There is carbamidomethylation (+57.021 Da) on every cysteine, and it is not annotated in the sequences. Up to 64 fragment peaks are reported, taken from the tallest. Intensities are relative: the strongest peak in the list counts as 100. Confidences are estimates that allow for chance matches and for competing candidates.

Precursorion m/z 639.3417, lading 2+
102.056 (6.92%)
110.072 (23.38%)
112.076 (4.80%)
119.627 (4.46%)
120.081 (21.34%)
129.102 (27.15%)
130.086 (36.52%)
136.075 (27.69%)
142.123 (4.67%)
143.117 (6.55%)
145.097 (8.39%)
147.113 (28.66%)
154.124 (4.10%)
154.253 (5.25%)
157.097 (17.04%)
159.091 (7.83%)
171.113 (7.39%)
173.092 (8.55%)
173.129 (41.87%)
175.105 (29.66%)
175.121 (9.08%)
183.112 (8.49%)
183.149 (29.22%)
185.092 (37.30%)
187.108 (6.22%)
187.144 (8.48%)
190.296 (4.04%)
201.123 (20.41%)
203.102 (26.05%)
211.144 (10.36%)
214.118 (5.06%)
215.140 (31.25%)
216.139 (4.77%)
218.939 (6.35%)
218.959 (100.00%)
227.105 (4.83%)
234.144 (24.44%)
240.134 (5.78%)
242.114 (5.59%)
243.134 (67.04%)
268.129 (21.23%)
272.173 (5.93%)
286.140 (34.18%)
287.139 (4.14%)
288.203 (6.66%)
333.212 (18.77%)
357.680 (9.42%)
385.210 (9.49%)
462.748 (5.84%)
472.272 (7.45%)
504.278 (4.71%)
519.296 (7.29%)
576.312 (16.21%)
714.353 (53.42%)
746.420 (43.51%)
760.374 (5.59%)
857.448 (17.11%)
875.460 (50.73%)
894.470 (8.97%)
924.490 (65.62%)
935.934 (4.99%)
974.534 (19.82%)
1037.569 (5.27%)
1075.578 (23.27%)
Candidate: TTTVEGLGWVSK [confident]
Modified residues: none | Elemental formula: C57H92N14O19 | Calculated mass: 1276.6663 Da | Mass error: +2.0 ppm | Share of listed intensity explained: 39% | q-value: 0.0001 | Protein match: Putative hydroxypyruvate isomerase (Gip, P36951) | Position in protein: 248-259 | Species: Drosophila melanogaster | Neutral mass: 1276.669 Da
Peak annotations: [(147.11, "y1"), (234.14, "y2"), (333.21, "y3"), (519.30, "y4"), (576.31, "y5"), (746.42, "y7"), (875.46, "y8"), (974.53, "y9"), (1075.58, "y10"), (203.10, "b2"), (129.10, "y1-H2O"), (130.09, "y1-NH3"), (857.45, "y8-H2O"), (185.09, "b2-H2O"), (286.14, "b3-H2O"), (385.21, "b4-H2O"), (175.11, "a2"), (102.06, "immonium E"), (159.09, "immonium W")]

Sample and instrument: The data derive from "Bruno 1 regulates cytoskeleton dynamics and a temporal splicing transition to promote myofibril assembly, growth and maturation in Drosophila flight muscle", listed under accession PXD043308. The sample was sourced from Drosophila melanogaster. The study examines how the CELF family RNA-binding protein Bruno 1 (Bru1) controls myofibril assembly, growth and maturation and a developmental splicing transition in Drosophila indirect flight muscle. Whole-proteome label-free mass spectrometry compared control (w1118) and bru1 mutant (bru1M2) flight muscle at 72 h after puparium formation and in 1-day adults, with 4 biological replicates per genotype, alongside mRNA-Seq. Recorded for this sample: material: flight muscle. Digestion was done with trypsin. These are HCD spectra acquired on Q Exactive HF.